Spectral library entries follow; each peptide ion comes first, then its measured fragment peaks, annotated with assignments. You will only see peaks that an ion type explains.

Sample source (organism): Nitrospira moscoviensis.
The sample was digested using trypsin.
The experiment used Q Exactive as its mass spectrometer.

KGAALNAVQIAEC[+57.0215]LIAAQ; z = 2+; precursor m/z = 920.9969
> (129.065 9) <y1-18>
> (130.049 34) <y1-17>
> (133.043 29) <immonium C(cam)>
> (147.076 100) <y1>
> (185.128 18) <internal AL>
> (199.179 6) <internal LI-28>
> (201.086 27) <y2-17>
> (214.154 11) <internal QI-28>
> (218.112 52) <y2>
> (227.174 7) <internal LI>
> (228.133 10) <internal LN>
> (242.149 9) <internal QI>
> (246.126 11) <internal C[+57.0215]L-28>
> (274.121 12) <internal C[+57.0215]L>
> (285.155 7) <internal NAV>
> (289.149 13) <y3>
> (290.080 9) <internal EC[+57.0215]>
> (299.170 10) <internal ALN>
> (313.186 7) <internal QIA>
> (314.172 7) <internal IAE>
> (328.197 6) <b4>
> (361.114 19) <internal AEC[+57.0215]>
> (387.207 9) <internal C[+57.0215]LI>
> (427.246 32) <b9(2+)>
> (441.281 15) <b5>
> (474.198 11) <internal IAEC[+57.0215]>
> (483.788 56) <b10(2+)>
> (510.794 6) <b11-17(2+)>
> (519.306 48) <b11(2+)>
> (555.324 6) <b6>
> (583.827 28) <b12(2+)>
> (609.336 6) <b7-17>
> (626.360 20) <b7>
> (663.842 11) <b13(2+)>
> (725.427 30) <b8>
> (836.459 7) <b9-17>
> (853.485 57) <b9>
> (966.569 53) <b10>
> (1037.609 24) <b11>
> (1166.647 34) <b12>
> (1326.679 19) <b13>
> (1439.770 14) <b14>
Conf.: near certain

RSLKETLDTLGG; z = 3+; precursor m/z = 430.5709
> (102.055 16) <immonium E>
> (112.086 6) <immonium R-17>
> (133.060 100) <y2>
> (244.140 6) <b2>
> (357.222 11) <b3>
> (358.206 8) <b6(2+)>
> (472.261 11) <b8(2+)>
> (513.776 17) <b9-18(2+)>
> (522.782 6) <b9(2+)>
> (614.359 7) <b5>
Conf.: near certain

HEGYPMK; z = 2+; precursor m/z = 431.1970
> (70.065 100) <immonium P>
> (84.081 43) <immonium K-17>
> (110.071 86) <immonium H>
> (129.102 37) <y1-18>
> (130.085 33) <y1-17>
> (136.075 11) <immonium Y>
> (147.113 25) <y1>
> (267.108 19) <b2>
> (278.152 13) <y2>
> (324.129 12) <b3>
> (375.204 21) <y3>
> (459.197 18) <a4>
> (487.190 53) <b4>
Conf.: near certain

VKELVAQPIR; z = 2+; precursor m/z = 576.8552
> (84.081 67) <immonium K-17>
> (175.118 93) <y1>
> (228.169 51) <b2>
> (470.302 35) <b4>
> (527.319 30) <y9(2+)>
> (584.346 63) <y5>
> (683.411 44) <y6>
> (796.491 77) <y7>
> (925.541 100) <y8>
Conf.: near certain

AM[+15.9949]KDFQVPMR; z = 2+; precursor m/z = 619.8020
> (120.080 38) <immonium F>
> (155.080 42) <b2-64>
> (175.118 48) <y1>
> (403.208 70) <y3>
> (630.331 40) <y5>
> (777.398 70) <y6>
> (892.429 100) <y7>
Conf.: near certain